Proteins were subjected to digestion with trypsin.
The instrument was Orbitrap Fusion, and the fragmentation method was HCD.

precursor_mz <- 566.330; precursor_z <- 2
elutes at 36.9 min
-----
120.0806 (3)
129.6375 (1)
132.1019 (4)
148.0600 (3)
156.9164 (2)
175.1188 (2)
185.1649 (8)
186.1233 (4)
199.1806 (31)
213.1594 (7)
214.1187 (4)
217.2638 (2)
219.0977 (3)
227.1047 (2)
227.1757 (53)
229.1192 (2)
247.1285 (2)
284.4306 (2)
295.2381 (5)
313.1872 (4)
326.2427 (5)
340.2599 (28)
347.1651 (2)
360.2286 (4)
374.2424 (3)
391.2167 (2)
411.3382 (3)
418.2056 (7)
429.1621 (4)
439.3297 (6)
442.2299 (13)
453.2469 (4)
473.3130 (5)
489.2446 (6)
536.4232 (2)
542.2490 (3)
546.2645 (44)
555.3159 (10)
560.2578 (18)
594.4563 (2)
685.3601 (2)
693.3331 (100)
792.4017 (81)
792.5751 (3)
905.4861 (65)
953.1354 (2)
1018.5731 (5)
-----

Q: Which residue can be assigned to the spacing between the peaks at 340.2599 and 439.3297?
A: Observed difference: 99.0698. Matching residue: valine (V). Residue mass: 99.0684.

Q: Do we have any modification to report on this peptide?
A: No modification to report.

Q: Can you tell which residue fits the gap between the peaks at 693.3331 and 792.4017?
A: The separation is 99.0686, consistent with valine (V) at residue mass 99.0684.

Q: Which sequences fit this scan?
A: LLIVFGAGGER
Confidence: 0.99
Close rivals: n/a

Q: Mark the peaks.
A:
  120.0806 immonium F
  175.1188 y1+
  185.1649 IV-CO internal
  199.1806 a2+
  213.1594 IV internal
  227.1757 b2+
  326.2427 LIV internal
  340.2599 b3+
  360.2286 IVF internal
  418.2056 y4+
  439.3297 b4+
  453.2469 y9++
  473.3130 LIVF internal
  489.2446 y5+
  546.2645 y6+
  693.3331 y7+
  792.4017 y8+
  905.4861 y9+
  1018.5731 y10+